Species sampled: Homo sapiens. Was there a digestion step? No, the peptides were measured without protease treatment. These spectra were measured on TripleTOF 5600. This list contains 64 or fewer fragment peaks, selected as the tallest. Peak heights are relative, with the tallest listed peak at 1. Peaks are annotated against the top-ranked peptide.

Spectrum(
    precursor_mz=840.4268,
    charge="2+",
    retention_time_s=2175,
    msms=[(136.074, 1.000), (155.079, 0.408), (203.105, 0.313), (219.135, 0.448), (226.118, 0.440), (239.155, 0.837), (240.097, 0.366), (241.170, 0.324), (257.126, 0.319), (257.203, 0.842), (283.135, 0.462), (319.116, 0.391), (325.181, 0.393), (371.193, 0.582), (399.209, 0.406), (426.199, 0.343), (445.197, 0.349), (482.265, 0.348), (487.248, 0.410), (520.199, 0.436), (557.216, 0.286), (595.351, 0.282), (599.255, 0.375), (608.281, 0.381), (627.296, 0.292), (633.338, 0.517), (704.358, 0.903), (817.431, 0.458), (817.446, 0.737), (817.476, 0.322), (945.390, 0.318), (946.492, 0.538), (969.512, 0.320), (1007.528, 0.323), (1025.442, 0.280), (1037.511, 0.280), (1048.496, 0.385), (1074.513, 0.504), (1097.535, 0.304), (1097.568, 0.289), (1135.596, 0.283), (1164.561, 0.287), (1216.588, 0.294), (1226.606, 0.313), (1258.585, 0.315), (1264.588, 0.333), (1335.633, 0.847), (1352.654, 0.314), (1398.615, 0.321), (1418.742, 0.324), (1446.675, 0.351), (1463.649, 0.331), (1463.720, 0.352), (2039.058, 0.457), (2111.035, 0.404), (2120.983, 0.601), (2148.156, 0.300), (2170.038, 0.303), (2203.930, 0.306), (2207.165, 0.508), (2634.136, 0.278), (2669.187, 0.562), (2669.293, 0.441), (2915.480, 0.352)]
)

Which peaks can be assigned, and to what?
226.118: b2-18
371.193: int LEQ
633.338: b5
704.358: b6
817.446: b7
946.492: b8
1074.513: b9
1264.588: b11
1335.633: b12
1418.742: y13-18
1446.675: b13-17
1463.649: b13

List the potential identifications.
KDELFALEQSCAQVV - almost certain

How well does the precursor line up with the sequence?
m/z (calc) = 840.4191; error = +9.2 ppm.